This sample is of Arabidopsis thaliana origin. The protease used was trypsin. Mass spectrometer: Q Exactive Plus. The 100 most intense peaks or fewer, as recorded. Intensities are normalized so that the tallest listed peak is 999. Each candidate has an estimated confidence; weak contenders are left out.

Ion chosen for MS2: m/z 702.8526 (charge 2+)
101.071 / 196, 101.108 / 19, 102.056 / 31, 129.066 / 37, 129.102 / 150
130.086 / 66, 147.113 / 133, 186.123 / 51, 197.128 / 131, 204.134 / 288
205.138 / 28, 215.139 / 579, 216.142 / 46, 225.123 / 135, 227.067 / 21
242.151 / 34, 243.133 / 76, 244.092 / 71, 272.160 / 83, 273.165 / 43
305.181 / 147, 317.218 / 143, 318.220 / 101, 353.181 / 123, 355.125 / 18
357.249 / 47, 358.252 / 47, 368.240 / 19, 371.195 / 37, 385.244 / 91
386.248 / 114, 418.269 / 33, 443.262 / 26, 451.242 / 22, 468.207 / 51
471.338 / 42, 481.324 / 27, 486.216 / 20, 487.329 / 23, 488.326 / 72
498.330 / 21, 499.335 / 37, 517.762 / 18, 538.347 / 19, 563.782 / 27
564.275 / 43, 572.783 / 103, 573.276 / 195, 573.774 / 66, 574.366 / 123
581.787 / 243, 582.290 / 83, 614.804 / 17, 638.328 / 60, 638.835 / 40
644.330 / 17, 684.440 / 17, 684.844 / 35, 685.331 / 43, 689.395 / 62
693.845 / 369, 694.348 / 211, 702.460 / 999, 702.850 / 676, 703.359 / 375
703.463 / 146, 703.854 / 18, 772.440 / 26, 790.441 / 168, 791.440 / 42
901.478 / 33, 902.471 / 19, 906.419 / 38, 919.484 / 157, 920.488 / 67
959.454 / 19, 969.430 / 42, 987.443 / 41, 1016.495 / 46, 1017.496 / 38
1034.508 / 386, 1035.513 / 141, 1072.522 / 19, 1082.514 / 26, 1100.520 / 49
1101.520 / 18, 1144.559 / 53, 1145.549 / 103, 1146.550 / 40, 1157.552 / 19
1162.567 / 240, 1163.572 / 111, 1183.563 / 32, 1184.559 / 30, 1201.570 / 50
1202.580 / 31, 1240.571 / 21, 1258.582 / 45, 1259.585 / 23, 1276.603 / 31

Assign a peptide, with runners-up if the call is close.
1. EIQDETDRITGK, 99%

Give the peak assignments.
101.071 immonium Q, 101.108 immonium K, 102.056 a1, 129.102 y1-H2O, 130.086 y1-NH3, 147.113 y1, 186.123 y2-H2O, 204.134 y2, 205.138 y2+i, 215.139 a2, 216.142 a2+i, 225.123 b2-H2O, 242.151 int(IQ), 243.133 b2, 244.092 int(QD), 272.160 int(ITG), 305.181 y3, 353.181 b3-H2O, 371.195 b3, 418.269 y4, 451.242 y8-H2O²⁺, 468.207 b4-H2O, 486.216 b4, 517.762 y9²⁺, 572.783 y10-H2O²⁺, 573.276 y10-NH3²⁺, 573.774 y10-NH3²⁺+i, 574.366 y5, 581.787 y10²⁺, 582.290 y10²⁺+i, 638.328 y11²⁺, 638.835 y11²⁺+i, 689.395 y6, 693.845 precursor-H2O²⁺, 694.348 precursor-H2O²⁺+i, 702.850 precursor²⁺, 790.441 y7, 791.440 y7+i, 901.478 y8-H2O, 919.484 y8, 920.488 y8+i, 969.430 b8-H2O, 987.443 b8, 1016.495 y9-H2O, 1017.496 y9-H2O+i, 1034.508 y9, 1035.513 y9+i, 1072.522 a9, 1082.514 b9-H2O, 1100.520 b9, 1101.520 b9+i, 1144.559 y10-H2O, 1145.549 y10-NH3, 1146.550 y10-NH3+i, 1162.567 y10, 1163.572 y10+i, 1183.563 b10-H2O, 1184.559 b10-H2O+i, 1201.570 b10, 1202.580 b10+i, 1240.571 b11-H2O, 1258.582 b11, 1259.585 b11+i

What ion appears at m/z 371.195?
The m/z 371.195 peak is b3, meaning the first 3 residues (EIQ), charge 1+.

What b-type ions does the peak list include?
b2, b3, b4, b8, b9, b10 and b11.

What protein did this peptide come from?
Phragmoplastin DRP1E (DRP1E, Q9FNX5), residues 112 to 123 (shared; other genes: 2).